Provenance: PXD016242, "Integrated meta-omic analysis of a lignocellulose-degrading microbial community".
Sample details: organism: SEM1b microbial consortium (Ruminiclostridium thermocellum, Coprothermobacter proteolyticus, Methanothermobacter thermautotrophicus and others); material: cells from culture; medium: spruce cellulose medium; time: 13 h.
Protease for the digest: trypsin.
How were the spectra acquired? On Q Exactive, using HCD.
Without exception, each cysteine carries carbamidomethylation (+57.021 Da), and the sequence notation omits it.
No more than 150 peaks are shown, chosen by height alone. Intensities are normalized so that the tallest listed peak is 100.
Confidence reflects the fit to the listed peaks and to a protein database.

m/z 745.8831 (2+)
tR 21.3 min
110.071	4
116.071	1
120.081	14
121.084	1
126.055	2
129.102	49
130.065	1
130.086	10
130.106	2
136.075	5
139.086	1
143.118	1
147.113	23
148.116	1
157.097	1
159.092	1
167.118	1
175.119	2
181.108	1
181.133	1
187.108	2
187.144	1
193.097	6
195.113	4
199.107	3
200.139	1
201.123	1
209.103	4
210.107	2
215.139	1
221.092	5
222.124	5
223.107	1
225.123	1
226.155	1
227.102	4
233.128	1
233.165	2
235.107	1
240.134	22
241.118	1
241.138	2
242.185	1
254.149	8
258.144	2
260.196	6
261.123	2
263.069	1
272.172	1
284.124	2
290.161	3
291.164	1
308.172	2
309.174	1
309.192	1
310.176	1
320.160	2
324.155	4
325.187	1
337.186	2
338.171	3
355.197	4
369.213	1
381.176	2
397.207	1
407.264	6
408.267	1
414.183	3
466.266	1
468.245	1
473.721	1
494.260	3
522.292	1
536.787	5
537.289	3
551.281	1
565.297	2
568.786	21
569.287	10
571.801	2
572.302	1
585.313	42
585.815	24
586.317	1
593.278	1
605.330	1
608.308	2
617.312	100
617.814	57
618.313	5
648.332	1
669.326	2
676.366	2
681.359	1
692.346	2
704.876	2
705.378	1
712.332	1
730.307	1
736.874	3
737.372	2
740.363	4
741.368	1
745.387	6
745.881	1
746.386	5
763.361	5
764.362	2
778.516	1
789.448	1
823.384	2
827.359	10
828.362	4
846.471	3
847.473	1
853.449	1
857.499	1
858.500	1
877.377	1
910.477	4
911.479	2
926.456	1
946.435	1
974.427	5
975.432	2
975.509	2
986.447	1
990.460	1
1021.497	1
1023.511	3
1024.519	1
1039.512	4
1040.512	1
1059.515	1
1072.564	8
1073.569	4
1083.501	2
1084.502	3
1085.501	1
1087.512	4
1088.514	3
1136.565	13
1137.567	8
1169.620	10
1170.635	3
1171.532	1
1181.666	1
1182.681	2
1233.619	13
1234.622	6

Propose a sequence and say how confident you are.
EKPPEGLAM[+15.9949]DFIK 99%

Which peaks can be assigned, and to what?
imm. F 120.081, imm. F isotope 121.084, y1-H2O+ 129.102, y1-NH3+ 130.086, y1-H2O+ isotope 130.106, y1+ 147.113, y1+ isotope 148.116, internal PP-CO 167.118, internal PP 195.113, internal PE-CO 199.107, internal KP 226.155, internal PE 227.102, b2-H2O+ 240.134, b2-NH3+ 241.118, b2-H2O+ isotope 241.138, y2-H2O+ 242.185, b2+ 258.144, y2+ 260.196, internal M[+15.9949]D 263.069, internal PEG 284.124, internal PPE 324.155, b3-H2O+ 337.186, b3-NH3+ 338.171, b3+ 355.197, internal PPEG 381.176, internal PEGL 397.207, y3+ 407.264, y3+ isotope 408.267, internal PEGLA 468.245, internal PPEGL 494.260, y4+ 522.292, y10-CH4SO++ 536.787, y10-CH4SO++ isotope 537.289, internal PPEGLA 565.297, y10++ 568.786, y10++ isotope 569.287, y11-CH4SO++ 585.313, y11-CH4SO++ isotope 585.815, y11-CH4SO++ 2nd isotope 586.317, y5-CH4SO+ 605.330, y11-H2O++ 608.308, y11++ 617.312, y11++ isotope 617.814, y11++ 2nd isotope 618.313, y5+ 669.326, y6-CH4SO+ 676.366, y12++ 681.359, p-H2O++ 736.874, p-H2O++ isotope 737.372, y6+ 740.363, y6+ isotope 741.368, p++ 745.881, y7-CH4SO+ 789.448, y8-CH4SO+ 846.471, y8-CH4SO+ isotope 847.473, y7+ 853.449, y8+ 910.477, y8+ isotope 911.479, y9-CH4SO+ 975.509, y9-H2O+ 1021.497, y9+ 1039.512, y9+ isotope 1040.512, y10-CH4SO+ 1072.564, y10-CH4SO+ isotope 1073.569, b10+ 1084.502, b10+ isotope 1085.501, y10+ 1136.565, y10+ isotope 1137.567, y11-CH4SO+ 1169.620, y11+ 1233.619, y11+ isotope 1234.622

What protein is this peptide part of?
F420-non-reducing hydrogenase subunit G (mvhG, Q50782, Methanothermobacter thermautotrophicus), residues 187 to 199.

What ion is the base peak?
m/z 617.312 corresponds to y11++, i.e. the last 11 residues (PPEGLAMDFIK), charge 2+.